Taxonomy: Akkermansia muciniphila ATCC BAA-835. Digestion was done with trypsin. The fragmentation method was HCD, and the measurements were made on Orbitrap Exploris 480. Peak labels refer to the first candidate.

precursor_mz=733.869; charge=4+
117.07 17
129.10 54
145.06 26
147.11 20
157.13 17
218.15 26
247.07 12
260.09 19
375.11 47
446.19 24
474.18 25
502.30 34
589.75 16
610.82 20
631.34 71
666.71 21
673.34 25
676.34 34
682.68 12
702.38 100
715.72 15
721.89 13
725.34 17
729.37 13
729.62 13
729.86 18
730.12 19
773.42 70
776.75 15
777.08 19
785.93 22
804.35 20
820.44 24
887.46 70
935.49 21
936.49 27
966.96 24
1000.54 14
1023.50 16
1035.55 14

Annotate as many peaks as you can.
147.11 y1 +K, 218.15 y2 +A, 502.30 y5 +ANV, 631.34 y6 +E, 702.38 y7 +A, 773.42 y8 +A, 887.46 y9 +N, 1000.54 y10 +L, 721.89 y14(2+), 785.93 y15(2+) +K, 776.75 y22(3+), 820.44 y23(3+) +M, 145.06 b2 +SG, 260.09 b3 +D, 375.11 b4 +D, 474.18 b5 +V, 804.35 b8 +MKA, 589.75 b11(2+) +MQD, 966.96 b18(2+), 1023.50 b19(2+) +L, 682.68 b19(3+), 129.10 y1-H2O, 117.07 a2, 446.19 a5, 729.37 parent-H2O(4+), 729.62 parent-NH3(4+), 729.86 parent-NH3(4+) iso1, 730.12 parent-NH3(4+) iso2

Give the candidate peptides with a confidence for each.
SGDDVMKAMQDALKNKEALNAAEANVAK
Confidence: 0.99

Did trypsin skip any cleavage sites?
No cut occurred after K7, K14 and K16, so the count is 3.

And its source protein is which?
Thioredoxin domain (Amuc_0147, B2ULU7), residues 129 to 156.